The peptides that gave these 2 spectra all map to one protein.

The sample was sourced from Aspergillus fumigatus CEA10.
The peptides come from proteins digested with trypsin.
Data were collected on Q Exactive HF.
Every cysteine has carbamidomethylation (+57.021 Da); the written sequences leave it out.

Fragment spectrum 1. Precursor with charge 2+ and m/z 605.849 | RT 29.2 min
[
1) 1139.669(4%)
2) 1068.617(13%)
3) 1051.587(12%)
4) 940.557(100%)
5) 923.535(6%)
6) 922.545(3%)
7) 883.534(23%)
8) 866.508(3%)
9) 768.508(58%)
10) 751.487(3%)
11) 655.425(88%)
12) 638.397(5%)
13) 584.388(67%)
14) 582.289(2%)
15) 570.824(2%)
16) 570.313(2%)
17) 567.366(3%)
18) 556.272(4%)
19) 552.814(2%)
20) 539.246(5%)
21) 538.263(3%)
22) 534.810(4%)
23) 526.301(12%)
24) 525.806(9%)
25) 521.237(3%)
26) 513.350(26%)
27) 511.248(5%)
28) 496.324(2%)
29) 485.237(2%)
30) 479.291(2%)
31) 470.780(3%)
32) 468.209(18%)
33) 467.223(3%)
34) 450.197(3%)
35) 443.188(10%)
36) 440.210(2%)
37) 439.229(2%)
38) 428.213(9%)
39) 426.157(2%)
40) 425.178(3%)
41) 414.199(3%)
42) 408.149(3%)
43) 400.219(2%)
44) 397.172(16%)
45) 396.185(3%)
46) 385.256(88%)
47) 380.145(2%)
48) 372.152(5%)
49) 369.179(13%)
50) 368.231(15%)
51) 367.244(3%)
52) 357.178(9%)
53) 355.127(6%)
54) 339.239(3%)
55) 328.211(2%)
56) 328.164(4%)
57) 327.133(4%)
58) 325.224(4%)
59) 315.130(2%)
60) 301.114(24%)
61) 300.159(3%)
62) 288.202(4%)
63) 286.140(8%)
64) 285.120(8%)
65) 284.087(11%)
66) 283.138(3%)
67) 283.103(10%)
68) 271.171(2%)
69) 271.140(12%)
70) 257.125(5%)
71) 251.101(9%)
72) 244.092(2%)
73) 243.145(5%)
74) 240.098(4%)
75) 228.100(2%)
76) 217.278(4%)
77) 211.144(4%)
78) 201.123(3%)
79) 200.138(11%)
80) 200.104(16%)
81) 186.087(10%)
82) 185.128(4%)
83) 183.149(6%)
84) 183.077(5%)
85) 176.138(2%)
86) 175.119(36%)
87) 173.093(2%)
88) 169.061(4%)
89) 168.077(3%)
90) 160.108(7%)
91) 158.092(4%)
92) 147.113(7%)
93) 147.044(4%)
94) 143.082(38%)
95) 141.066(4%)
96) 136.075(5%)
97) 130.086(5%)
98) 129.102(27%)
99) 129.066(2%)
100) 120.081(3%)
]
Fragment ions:
mz,ion
175.119,y1 +R
288.202,y2 +I
385.256,y3 +P
513.350,y4 +K
584.388,y5 +A
655.425,y6 +A
768.508,y7 +L
883.534,y8 +D
940.557,y9 +G
470.780,y9++
1068.617,y10 +Q
534.810,y10++
143.082,b2 +AA
271.140,b3 +Q
328.164,b4 +G
443.188,b5 +D
556.272,b6 +L
158.092,y1-NH3
367.244,y3-H2O
368.231,y3-NH3
496.324,y4-NH3
567.366,y5-NH3
638.397,y6-NH3
751.487,y7-NH3
866.508,y8-NH3
922.545,y9-H2O
923.535,y9-NH3
1051.587,y10-NH3
525.806,y10-H2O++
526.301,y10-NH3++
425.178,b5-H2O
538.263,b6-H2O
539.246,b6-NH3
243.145,a3
183.149,int PI-CO
185.128,int LA
186.087,int QG
200.104,int AQ
200.138,int AK
211.144,int PI
257.125,int AQG
286.140,int GDL
301.114,int QGD
339.239,int KPI
357.178,int GDLA
372.152,int AQGD
414.199,int QGDL
Leading candidate: AAQGDLAAKPIR (near certain, 99%)

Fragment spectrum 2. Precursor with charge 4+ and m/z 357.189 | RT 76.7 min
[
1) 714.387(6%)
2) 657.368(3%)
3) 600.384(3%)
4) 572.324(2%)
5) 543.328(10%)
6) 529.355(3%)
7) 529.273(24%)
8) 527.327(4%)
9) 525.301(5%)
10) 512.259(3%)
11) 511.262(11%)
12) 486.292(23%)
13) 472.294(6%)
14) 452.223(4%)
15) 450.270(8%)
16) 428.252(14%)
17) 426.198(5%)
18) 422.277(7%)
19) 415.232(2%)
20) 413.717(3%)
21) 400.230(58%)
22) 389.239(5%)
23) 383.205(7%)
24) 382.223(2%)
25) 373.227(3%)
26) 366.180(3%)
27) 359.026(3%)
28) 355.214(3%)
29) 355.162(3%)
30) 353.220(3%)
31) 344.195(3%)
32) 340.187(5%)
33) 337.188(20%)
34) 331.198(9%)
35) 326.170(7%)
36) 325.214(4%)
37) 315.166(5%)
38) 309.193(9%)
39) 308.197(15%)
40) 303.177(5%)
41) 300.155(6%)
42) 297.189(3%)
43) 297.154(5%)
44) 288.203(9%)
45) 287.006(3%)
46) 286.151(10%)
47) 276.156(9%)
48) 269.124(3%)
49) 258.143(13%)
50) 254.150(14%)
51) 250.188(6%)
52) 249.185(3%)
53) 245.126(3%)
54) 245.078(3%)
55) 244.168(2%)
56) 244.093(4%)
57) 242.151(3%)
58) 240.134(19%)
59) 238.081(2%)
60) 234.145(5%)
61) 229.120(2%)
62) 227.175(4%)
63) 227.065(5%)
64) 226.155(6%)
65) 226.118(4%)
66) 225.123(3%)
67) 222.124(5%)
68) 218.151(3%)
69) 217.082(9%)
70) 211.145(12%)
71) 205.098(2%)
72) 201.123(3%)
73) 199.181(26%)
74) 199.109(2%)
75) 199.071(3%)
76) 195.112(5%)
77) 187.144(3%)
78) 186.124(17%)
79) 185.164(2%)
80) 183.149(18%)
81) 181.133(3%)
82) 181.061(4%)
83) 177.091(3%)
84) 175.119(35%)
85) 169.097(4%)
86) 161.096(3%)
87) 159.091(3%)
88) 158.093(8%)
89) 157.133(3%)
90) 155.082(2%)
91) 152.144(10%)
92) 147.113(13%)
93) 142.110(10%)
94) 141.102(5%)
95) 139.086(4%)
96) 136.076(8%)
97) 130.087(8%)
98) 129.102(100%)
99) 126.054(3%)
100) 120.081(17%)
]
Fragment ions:
mz,ion
175.119,y1 +R
303.177,y2 +Q
400.230,y3 +P
529.273,y4 +E
657.368,y5 +K
714.387,y6 +G
258.143,b2 +EK
158.093,y1-NH3
286.151,y2-NH3
382.223,y3-H2O
383.205,y3-NH3
511.262,y4-H2O
240.134,b2-H2O
337.188,b3-H2O
169.097,b3-H2O++
450.270,b4-H2O
297.154,int EGK-H2O
315.166,int EGK
326.170,int PLD
355.162,int EPQ
Leading candidate: EKPLDEGKEPQR (near certain, 99%)

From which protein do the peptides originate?
Hyaluronan/mRNA-binding protein domain-containing protein (KXV57_006354, A0A229WMU7).

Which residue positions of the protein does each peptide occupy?
EKPLDEGKEPQR (84-95), AAQGDLAAKPIR (184-195).

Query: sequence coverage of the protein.
24 out of 304 residues (8%).